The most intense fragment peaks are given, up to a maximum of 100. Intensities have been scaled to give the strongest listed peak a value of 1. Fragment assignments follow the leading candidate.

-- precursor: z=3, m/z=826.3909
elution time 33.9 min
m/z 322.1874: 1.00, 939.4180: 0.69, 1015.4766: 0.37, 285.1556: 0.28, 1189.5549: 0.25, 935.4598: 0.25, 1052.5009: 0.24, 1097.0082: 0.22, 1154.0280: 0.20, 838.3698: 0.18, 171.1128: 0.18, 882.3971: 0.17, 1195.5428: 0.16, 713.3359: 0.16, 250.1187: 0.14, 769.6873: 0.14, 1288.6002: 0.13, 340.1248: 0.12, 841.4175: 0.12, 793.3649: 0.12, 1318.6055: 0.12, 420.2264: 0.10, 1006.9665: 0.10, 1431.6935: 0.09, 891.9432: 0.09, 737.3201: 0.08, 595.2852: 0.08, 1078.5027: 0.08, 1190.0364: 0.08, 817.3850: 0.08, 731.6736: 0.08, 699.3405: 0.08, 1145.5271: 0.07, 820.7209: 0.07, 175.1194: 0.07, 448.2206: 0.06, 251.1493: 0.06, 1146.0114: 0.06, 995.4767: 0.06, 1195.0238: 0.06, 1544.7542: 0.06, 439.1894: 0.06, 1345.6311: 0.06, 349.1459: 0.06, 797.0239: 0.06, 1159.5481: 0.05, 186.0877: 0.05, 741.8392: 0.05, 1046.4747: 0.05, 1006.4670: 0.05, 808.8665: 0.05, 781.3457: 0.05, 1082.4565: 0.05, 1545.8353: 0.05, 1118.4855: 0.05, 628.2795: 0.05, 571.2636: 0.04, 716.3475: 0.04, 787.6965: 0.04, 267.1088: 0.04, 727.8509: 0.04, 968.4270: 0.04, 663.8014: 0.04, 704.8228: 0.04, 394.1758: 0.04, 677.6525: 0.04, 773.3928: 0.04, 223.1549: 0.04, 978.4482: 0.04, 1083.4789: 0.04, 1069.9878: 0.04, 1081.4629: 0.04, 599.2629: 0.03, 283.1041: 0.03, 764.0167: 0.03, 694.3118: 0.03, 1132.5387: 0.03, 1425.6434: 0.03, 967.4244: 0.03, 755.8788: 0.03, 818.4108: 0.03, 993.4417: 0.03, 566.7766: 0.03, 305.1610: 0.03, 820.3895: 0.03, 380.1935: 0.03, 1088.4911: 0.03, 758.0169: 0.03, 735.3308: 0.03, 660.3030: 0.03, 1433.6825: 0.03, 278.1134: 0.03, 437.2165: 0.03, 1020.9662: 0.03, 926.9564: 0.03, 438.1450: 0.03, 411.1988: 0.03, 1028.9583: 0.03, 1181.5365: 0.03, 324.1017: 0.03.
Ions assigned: b2 at 171.11; y1 at 175.12; AN internal at 186.09; HL-CO internal at 223.15; NY-CO internal at 250.12; HL internal at 251.15; EH internal at 267.11; NY internal at 278.11; b3 at 285.16; y2-NH3 at 305.16; y2 at 322.19; YC(+57.02) internal at 324.10; LEH internal at 380.19; a4 at 420.23; y3 at 437.22; NYC(+57.02) internal at 438.15; b4 at 448.22; y9++ at 595.29; b12-NH3++ at 704.82; b12++ at 713.34; y11++ at 716.35; y17+++ at 731.67; y5 at 737.32; y18+++ at 769.69; y19+++ at 793.36; p-NH3+++ at 820.72; y6 at 838.37; y13++ at 841.42; y14++ at 891.94; y15-NH3++ at 926.96; y15++ at 935.46; y7 at 939.42; y16-H2O++ at 1006.47; y16-NH3++ at 1006.97; y16++ at 1015.48; b17++ at 1020.97; b9 at 1046.47; y8 at 1052.50; b18-NH3++ at 1069.99; b18++ at 1078.50; y17-NH3++ at 1088.49; y17++ at 1097.01; y18-NH3++ at 1145.53; y18++ at 1154.03; b10 at 1159.55; y9 at 1189.55; b11 at 1288.60; y10 at 1318.61; y11 at 1431.69
Putative peptide: VANYC(+57.02)STHLLEHITTNE(+57.02)DFR, 70%
Neutral mass: 2476.151 Da

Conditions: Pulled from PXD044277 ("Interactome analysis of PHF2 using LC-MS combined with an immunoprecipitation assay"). The sample analysed here came from Homo sapiens. Sample details: strain: HepG2; material: cells; genotype: overexpression of Flag/SBP-tagged PHF2; extract: anti-Flag affinity pull-down; treatment: bait: Flag/SBP-PHF2. Protease used: trypsin. Spectra from Q Exactive, fragmentation method HCD.